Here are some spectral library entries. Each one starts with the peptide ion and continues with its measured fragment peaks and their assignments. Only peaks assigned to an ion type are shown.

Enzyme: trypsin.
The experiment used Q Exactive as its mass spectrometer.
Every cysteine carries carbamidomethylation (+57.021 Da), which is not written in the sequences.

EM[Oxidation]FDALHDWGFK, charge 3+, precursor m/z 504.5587
110.072	284	immonium H
120.081	999	immonium F
129.102	233	y1-H2O
130.086	160	y1-NH3
147.113	228	y1
159.092	105	immonium W
213.087	55	b2-CH4SO
235.108	141	internal FD-CO
253.093	60	internal HD
259.075	187	b2-H2O
263.103	160	internal FD
294.181	89	y2
334.139	106	internal FDA
334.176	42	y3-NH3
351.202	41	y3
537.282	147	y4
652.307	85	y5
789.369	158	y6
902.452	39	y7
Match confidence: secure